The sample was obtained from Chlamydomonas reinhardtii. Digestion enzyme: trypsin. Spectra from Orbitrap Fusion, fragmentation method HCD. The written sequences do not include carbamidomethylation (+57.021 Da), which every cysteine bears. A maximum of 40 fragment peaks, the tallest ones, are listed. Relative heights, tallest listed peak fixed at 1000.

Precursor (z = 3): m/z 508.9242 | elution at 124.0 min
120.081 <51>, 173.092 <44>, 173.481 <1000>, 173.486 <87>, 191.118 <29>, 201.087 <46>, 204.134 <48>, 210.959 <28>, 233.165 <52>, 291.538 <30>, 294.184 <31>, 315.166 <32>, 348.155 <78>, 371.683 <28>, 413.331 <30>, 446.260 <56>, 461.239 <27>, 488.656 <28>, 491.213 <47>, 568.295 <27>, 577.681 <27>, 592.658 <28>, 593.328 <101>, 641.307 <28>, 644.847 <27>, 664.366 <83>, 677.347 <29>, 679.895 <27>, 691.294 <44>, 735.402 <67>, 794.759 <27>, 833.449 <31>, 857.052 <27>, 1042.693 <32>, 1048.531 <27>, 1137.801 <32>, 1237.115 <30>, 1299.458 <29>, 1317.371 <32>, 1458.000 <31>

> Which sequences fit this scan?
1. AEFIDDVAAFLEGK: firm, 99%

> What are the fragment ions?
120.081,immonium F
173.092,a2
201.087,b2
204.134,y2
315.166,y3-H2O
348.155,b3
446.260,y4
461.239,b4
491.213,internal FIDD
593.328,y5
664.366,y6
691.294,b6
735.402,y7

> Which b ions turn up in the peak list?
b2, b3, b4 and b6.

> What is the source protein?
Prefoldin subunit 3 (CHLRE_06g261650v5, A8HXD3), residues 25 to 38.

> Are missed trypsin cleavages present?
It has none.